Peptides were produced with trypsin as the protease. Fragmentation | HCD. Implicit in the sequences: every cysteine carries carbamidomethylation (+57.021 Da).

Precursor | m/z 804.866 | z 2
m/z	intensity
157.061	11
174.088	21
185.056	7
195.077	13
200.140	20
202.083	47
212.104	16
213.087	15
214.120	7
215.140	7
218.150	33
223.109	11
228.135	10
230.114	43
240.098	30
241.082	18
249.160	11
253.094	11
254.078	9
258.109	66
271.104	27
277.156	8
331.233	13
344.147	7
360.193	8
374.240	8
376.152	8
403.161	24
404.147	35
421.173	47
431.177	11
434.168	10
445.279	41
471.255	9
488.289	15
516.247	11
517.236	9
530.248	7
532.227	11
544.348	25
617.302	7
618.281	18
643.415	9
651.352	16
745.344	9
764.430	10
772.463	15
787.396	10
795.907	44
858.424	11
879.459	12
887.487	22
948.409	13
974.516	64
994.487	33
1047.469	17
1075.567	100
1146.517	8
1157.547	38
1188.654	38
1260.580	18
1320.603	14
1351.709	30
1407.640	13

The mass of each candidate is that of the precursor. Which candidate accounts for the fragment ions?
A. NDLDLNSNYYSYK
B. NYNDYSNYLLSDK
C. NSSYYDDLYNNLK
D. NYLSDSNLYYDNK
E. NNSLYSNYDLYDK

C, namely NSSYYDDLYNNLK.

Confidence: near certain
Fragment annotation:
374.240  y3
488.289  y4
651.352  y5
764.430  y6
879.459  y7
994.487  y8
1157.547  y9
1320.603  y10
1407.640  y11
202.083  b2
471.255  y4-NH3
185.056  b2-NH3
271.104  b3-H2O
434.168  b4-H2O
174.088  a2
344.147  internal DDL
Probable second peptide in the scan: QEYLTSDEVVNIAK/2 at m/z 804.91, with y2 218.150, b2 258.109, y3 331.233, b3 421.173, y4 445.279, y5 544.348, y6 643.415, y7 772.463, y8 887.487, y9 974.516, y10 1075.567, y11 1188.654, y12 1351.709